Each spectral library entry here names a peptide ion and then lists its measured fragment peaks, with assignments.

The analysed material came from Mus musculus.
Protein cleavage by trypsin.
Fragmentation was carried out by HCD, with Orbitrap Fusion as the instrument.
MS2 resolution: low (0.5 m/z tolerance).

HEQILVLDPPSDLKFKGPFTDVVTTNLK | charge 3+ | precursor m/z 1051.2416
<peaks>
1498.67[2],
1475.52[2],
1444.52[7],
1443.58[8],
1435.56[3],
1419.67[2] <y13>,
1379.97[5],
1379.01[3],
1336.51[3],
1328.37[2],
1323.82[7],
1323.04[7],
1292.83[10] <y12 M+1>,
1291.67[11] <y12>,
1267.35[7],
1266.33[10] <y23²⁺>,
1217.47[7],
1216.82[9] <y22²⁺>,
1160.33[9] <y21²⁺>,
1123.66[3],
1118.56[4],
1104.73[4],
1103.73[44],
1102.88[100] <y20²⁺>,
1053.27[7],
1046.49[10] <b9 M+1>,
1045.54[15] <b9>,
1040.15[6],
950.57[6],
949.52[19] <b8 M+1>,
948.57[30] <b8>,
931.64[8],
913.38[6],
904.79[5],
895.77[2],
889.20[3],
867.58[4],
848.27[2],
834.55[3] <b7 M+1>,
833.50[5] <b7>,
774.60[3] <y7>,
754.36[2],
753.56[5],
731.42[2],
721.45[3] <b6 M+1>,
720.43[10] <b6>,
660.38[2],
638.48[3],
621.38[9] <b5>,
576.39[2] <y5>,
545.43[5],
508.30[10] <b4>,
395.17[4] <b3>,
377.24[3] <b3-H2O>,
326.28[3],
267.10[11] <b2>,
249.09[3] <b2-H2O>,
204.15[3],
197.16[2],
169.17[4],
159.08[5],
138.16[2],
130.07[3],
129.16[4] <y1-H2O>
</peaks>
Confidence: 99%

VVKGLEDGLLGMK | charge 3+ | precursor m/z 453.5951
<peaks>
1178.78[1],
1171.47[2],
1131.57[1],
1113.76[2],
1045.52[2],
1034.64[3],
1033.69[8] <y10 M+1>,
1032.63[26] <y10>,
1015.34[4] <y10-H2O M+1>,
1014.51[12] <y10-H2O>,
998.67[2],
975.51[4] <y9>,
948.02[6],
942.56[3],
938.54[3],
911.54[6] <b9>,
863.43[4] <y8 M+1>,
862.41[11] <y8>,
828.46[4],
816.38[4],
806.42[7],
805.33[6],
798.46[11] <b8>,
792.46[7],
734.42[10] <y7 M+1>,
733.39[25] <y7>,
723.33[6] <b7-H2O>,
713.51[5],
695.46[15],
693.44[15],
631.32[10],
630.42[10] <y12²⁺>,
618.31[25] <y6>,
600.36[12],
593.30[18],
580.94[26] <y11²⁺>,
564.13[12],
561.35[14] <y5>,
535.27[13],
511.40[16],
497.37[10] <b5>,
448.22[61] <y4>,
435.13[12],
428.27[13],
365.07[12],
339.13[12],
338.12[21],
336.24[12],
335.12[56] <y3>,
300.21[12],
278.06[20] <y2>,
277.25[16],
251.13[17],
235.12[21],
207.13[22],
201.09[19],
171.06[49] <a2>,
158.97[57],
157.11[46],
147.03[63] <y1>,
130.04[39],
129.03[100] <y1-H2O>
</peaks>
Confidence: 99%